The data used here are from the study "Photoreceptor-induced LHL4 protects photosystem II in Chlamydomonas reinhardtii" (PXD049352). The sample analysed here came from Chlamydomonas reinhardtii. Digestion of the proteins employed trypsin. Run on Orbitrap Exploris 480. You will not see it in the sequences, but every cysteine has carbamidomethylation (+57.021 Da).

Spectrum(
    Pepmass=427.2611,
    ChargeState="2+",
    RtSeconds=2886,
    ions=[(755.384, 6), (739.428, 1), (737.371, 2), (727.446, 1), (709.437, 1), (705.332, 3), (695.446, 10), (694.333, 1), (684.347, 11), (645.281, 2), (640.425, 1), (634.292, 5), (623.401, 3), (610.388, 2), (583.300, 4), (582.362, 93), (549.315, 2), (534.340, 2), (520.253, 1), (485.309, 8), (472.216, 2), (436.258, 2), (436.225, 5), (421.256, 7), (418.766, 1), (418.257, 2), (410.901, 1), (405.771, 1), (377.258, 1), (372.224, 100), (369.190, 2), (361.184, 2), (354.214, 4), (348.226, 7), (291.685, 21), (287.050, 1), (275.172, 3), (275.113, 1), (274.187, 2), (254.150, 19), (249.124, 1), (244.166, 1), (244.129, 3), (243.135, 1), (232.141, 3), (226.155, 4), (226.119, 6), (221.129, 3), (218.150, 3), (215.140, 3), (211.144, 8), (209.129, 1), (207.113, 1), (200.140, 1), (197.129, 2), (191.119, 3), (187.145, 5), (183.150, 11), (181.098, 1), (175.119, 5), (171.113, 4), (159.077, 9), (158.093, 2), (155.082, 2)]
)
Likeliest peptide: GTLPIPGAK (99%)
Modifications: none; Molecular formula: C39H68N10O11; Calculated mass: 852.5069 Da; Precursor mass error: +0.9 ppm; Matched intensity: 74%; Protein: NADP-dependent oxidoreductase domain-containing protein (CHLRE_06g294450v5, A0A2K3DQI7); Location: 323-331; Taxon: Chlamydomonas reinhardtii; Precursor neutral mass: 852.508 Da; Stretches of unproven order: G1-T2, A8-K9
Fragment annotation: 218.150: y_2+; 275.172: y_3+; 372.224: y_4+; 485.309: y_5+; 582.362: y_6+; 291.685: y_6++; 695.446: y_7+; 348.226: y_7++; 159.077: b_2+; 200.140: y_2-H2O+; 354.214: y_4-H2O+; 254.150: b_3-H2O+; 244.166: a_3+; 418.257: prec-H2O++; 155.082: int. PG; 183.150: int. LP-CO; 187.145: int. TL-CO; 197.129: int. TL-H2O; 211.144: int. LP; 215.140: int. TL; 226.119: int. PGA; 436.258: int. PIPGA